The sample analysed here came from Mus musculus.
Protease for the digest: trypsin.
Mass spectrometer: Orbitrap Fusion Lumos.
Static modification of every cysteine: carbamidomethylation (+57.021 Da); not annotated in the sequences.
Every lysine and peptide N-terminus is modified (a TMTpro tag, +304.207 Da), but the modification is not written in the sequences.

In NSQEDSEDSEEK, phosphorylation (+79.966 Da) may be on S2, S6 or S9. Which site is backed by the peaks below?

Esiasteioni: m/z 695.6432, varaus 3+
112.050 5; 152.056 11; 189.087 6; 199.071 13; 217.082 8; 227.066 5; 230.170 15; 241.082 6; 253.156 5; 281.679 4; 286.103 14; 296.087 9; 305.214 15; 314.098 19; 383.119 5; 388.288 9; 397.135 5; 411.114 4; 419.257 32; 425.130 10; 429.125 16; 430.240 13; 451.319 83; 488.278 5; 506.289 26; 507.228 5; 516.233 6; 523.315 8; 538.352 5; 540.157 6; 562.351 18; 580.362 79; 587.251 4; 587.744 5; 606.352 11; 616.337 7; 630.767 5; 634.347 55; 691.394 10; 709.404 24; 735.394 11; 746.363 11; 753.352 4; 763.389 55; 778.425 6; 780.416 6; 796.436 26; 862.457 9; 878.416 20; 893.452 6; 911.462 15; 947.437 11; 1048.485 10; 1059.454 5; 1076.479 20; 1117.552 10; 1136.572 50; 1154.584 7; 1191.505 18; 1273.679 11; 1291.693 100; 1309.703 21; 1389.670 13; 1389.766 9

It sits on S6: NSQEDS[Phospho]EDSEEK. The fragment evidence, y4 at 796.436 and y5 at 911.462, agrees with S6 but not with S9. Ion(s) b2 at 506.289, b3 at 634.347 and b4 at 763.389: match for S6, no match for S2.

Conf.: firm
Fragment assignments:
y1: 451.319
y2: 580.362
y3: 709.404
y4: 796.436
y5: 911.462
b1: 419.257
b2: 506.289
b3: 634.347
b4: 763.389
b5: 878.416
y2-H2O: 562.351
y2-H2O^2: 281.679
y3-H2O: 691.394
y4-H2O: 778.425
y5-H2O: 893.452
b2-H2O: 488.278
b3-H2O: 616.337
b4-NH3: 746.363
b6-H3PO4: 947.437
b7-H3PO4: 1076.479
b8-H3PO4: 1191.505
a3: 606.352
a4: 735.394
int. SE-CO: 189.087
int. SE-H2O: 199.071
int. SE: 217.082
cleaved tag: 305.214